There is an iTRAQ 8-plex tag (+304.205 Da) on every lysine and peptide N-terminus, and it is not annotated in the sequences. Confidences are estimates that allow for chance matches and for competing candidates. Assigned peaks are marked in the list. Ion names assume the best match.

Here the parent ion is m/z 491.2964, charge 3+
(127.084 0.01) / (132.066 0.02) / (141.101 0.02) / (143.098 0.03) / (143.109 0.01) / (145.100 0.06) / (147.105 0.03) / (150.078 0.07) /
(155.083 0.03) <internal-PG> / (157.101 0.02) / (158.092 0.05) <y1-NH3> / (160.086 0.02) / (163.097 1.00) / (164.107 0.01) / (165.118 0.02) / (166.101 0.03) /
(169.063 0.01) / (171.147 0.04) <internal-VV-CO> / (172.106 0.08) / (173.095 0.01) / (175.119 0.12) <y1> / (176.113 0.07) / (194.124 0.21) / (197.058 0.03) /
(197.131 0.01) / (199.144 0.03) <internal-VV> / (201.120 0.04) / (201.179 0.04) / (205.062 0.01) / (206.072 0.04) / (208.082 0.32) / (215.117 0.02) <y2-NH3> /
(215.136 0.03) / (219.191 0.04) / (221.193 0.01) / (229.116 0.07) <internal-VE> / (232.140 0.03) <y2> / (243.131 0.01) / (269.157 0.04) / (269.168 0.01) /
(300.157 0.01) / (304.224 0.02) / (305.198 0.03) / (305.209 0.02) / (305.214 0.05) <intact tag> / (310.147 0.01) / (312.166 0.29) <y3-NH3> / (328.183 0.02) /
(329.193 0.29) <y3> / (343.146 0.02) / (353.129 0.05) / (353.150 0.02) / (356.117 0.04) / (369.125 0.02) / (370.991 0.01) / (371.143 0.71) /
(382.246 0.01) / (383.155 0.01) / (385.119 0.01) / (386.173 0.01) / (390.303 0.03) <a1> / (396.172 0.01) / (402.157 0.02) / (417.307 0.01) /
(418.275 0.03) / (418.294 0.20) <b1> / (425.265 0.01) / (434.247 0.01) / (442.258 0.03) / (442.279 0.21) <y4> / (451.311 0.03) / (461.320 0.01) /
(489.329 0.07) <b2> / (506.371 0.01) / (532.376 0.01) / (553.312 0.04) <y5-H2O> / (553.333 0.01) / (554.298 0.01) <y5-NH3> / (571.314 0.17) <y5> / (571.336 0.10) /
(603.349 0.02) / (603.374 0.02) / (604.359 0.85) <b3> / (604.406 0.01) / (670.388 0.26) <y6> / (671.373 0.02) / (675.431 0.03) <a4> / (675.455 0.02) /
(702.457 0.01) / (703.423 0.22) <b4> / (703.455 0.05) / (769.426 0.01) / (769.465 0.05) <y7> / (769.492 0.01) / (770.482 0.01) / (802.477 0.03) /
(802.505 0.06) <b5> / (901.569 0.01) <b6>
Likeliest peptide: LADVVVEIPGR, 0.99
PTMs: only the fixed ones; Monoisotopic mass: 1470.8713 Da; Precursor mass error: -2.7 ppm; Backbone bonds with an ion: 10 of 10; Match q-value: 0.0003; Protein match: 3-hexulose-6-phosphate synthase (TEU_06790, A0A097QU95); Location: 334-344; Organism: Thermococcus eurythermalis; Residues whose order the peaks leave open: none

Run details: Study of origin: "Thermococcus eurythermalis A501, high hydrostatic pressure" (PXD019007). organism=Thermococcus eurythermalis. Quantitative proteomics of the hyperthermophilic, piezophilic archaeon Thermococcus eurythermalis A501 under extreme stresses, here high hydrostatic pressure. Cells grown at 40 MPa (at 85°C and 95°C) were compared with the optimal condition (85°C, pH 7, 2.3% NaCl, 10 MPa), using quadruplicate cultures and 8-plex iTRAQ labelling. Experimental condition: strain: A501; material: cells; medium: Thermococcales rich medium; genome: CP008887-CP008888. Proteolysis: trypsin. MS/MS acquired on TripleTOF 5600.